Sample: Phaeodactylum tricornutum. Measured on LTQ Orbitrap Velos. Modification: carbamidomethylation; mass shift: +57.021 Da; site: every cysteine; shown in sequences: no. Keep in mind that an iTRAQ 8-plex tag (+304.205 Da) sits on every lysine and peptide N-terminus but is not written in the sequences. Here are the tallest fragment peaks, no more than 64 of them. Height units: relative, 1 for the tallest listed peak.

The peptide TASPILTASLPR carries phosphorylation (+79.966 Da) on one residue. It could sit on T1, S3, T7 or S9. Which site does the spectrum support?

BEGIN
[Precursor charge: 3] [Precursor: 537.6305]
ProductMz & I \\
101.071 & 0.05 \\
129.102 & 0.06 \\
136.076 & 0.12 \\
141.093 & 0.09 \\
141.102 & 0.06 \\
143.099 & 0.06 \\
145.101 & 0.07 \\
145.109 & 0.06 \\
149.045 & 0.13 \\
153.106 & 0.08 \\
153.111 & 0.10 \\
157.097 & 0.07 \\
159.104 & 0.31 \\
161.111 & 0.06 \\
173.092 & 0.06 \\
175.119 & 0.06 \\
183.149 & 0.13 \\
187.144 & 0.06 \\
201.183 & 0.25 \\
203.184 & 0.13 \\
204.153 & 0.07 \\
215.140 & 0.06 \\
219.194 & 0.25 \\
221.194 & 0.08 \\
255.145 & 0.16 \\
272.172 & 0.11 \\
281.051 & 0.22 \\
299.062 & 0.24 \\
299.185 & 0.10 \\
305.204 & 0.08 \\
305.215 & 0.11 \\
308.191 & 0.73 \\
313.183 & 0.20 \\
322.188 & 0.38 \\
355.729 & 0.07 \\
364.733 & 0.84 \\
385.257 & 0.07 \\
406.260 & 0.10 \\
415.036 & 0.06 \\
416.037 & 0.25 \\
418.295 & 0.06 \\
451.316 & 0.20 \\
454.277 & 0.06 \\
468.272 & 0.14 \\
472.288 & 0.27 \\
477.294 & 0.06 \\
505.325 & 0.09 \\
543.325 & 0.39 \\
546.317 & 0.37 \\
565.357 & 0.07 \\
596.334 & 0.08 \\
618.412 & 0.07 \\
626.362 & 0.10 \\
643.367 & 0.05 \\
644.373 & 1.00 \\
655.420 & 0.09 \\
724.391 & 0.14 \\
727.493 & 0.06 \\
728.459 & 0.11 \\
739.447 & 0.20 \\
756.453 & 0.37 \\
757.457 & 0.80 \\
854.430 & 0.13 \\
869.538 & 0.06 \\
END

Looking at b1 at 406.260 and b2 at 477.294, the match is with S3, not with T1. Checked against y6 at 644.373, y7 at 757.457 and b5 at 854.430: S3 fits, no fit for T7. The signal assigned to y5 at 543.325, y6 at 644.373 and y7 at 757.457 is compatible with S3 and not with S9. Modification site S3, peptide TAS[Phospho]PILTASLPR.

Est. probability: 99%
Explained peaks: 175.119 y1 +R, 272.172 y2 +P, 385.257 y3 +L, 472.288 y4 +S, 543.325 y5 +A, 644.373 y6 +T, 757.457 y7 +L, 406.260 b1 +T, 477.294 b2 +A, 854.430 b5 +S[Phospho]PI, 255.145 y2-NH3, 454.277 y4-H2O, 626.362 y6-H2O, 739.447 y7-H2O, 546.317 b3-H3PO4, 643.367 b4-H3PO4, 756.453 b5-H3PO4, 869.538 b6-H3PO4, 305.215 intact tag